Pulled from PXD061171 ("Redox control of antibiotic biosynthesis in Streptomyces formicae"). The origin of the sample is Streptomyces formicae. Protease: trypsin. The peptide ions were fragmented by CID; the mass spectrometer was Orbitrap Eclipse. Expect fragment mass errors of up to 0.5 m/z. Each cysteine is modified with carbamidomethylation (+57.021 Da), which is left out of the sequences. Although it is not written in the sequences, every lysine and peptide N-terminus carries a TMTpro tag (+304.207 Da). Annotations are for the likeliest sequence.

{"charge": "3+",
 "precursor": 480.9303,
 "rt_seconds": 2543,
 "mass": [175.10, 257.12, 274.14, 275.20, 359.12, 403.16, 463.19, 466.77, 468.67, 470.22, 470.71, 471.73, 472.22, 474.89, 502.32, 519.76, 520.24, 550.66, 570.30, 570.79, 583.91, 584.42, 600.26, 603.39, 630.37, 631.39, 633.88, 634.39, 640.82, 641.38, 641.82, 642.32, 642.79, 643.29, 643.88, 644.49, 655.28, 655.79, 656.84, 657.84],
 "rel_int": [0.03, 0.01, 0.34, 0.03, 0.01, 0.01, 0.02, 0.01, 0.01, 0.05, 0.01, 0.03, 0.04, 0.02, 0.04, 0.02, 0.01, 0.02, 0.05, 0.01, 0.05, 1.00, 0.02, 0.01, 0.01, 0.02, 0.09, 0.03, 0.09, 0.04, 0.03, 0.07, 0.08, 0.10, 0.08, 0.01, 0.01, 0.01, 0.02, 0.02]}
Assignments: 175.10 y1, 274.14 y2, 470.22 b5^2+, 502.32 y4, 519.76 b6^2+, 584.42 b7^2+, 631.39 y5, 633.88 b8^2+
First choice: REGYEVEVR (prob. 99%)
Modified residues: only the fixed ones; Error: -0.2 ppm; Share of listed intensity explained: 61%; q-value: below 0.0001; Order taken from the database: R1-Y4